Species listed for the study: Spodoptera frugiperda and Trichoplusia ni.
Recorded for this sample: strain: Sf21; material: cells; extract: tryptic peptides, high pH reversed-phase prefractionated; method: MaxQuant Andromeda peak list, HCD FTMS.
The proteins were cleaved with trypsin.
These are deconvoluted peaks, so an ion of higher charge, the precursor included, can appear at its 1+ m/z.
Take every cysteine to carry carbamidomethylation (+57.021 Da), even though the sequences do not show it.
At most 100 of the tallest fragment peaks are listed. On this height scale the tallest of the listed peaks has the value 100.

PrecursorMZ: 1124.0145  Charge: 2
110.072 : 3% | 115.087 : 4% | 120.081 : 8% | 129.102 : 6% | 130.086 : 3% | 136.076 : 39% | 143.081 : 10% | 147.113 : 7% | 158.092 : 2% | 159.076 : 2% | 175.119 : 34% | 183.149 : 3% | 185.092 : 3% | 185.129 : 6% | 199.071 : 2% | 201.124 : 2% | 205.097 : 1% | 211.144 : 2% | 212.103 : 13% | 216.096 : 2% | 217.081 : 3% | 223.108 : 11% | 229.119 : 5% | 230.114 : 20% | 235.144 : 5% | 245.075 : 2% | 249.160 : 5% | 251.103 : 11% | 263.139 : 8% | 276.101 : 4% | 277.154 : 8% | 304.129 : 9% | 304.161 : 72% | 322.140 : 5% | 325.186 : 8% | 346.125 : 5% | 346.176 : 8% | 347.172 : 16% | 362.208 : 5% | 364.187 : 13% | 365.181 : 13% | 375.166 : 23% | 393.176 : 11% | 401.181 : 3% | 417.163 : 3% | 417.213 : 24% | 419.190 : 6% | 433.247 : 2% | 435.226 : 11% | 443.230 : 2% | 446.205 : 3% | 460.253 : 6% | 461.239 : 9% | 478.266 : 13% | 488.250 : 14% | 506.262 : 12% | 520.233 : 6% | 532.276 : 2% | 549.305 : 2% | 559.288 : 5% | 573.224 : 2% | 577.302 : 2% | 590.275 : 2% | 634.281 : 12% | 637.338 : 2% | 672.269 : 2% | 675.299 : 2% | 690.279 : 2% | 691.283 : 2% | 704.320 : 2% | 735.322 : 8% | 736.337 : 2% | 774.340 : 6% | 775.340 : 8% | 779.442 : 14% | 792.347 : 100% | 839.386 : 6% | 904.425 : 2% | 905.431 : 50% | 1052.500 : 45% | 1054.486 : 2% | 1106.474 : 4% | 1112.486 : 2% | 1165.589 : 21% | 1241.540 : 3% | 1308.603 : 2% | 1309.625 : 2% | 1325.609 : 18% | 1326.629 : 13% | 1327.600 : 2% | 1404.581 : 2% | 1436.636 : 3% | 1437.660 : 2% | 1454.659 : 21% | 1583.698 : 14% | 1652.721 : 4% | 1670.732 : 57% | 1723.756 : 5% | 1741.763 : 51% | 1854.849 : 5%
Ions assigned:
175.119,y1 +R
304.161,y2 +E
419.190,y3 +D
520.233,y4 +T
634.281,y5 +N
735.322,y6 +T
792.347,y7 +G
905.431,y8 +I
1052.500,y9 +F
1165.589,y10 +L
1325.609,y11 +C
1454.659,y12 +E
1583.698,y13 +E
1670.732,y14 +S
1741.763,y15 +A
1854.849,y16 +L
143.081,b2 +AA
230.114,b3 +S
393.176,b4 +Y
506.262,b5 +L
577.302,b6 +A
158.092,y1-NH3
401.181,y3-H2O
774.340,y7-H2O
1436.636,y12-H2O
1652.721,y14-H2O
1723.756,y15-H2O
212.103,b3-H2O
375.166,b4-H2O
488.250,b5-H2O
559.288,b6-H2O
1437.660,b13-H2O
115.087,a2
365.181,a4
478.266,a5
549.305,a6
159.076,int AS
185.129,int LA
199.071,int SE-H2O
216.096,int TN
217.081,int SE
223.108,int SY-CO
245.075,int DE
249.160,int YL-CO
251.103,int SY
277.154,int YL
304.129,int ASY-H2O
322.140,int ASY
346.125,int SEE
346.176,int SYL-H2O
364.187,int SYL
417.163,int ASEE
435.226,int ASYL
120.081,immonium F
136.076,immonium Y
Peptide matches:
- AASYLASEECLFIGTNTDER, probability 99%
Modifications: only the fixed ones
Chemical formula: C95H147N25O36S
Calculated monoisotopic mass: 2246.0161 Da
Mass error: -0.7 ppm
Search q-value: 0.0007
Precursor neutral mass: 2246.014 Da
Stretches of unproven order: none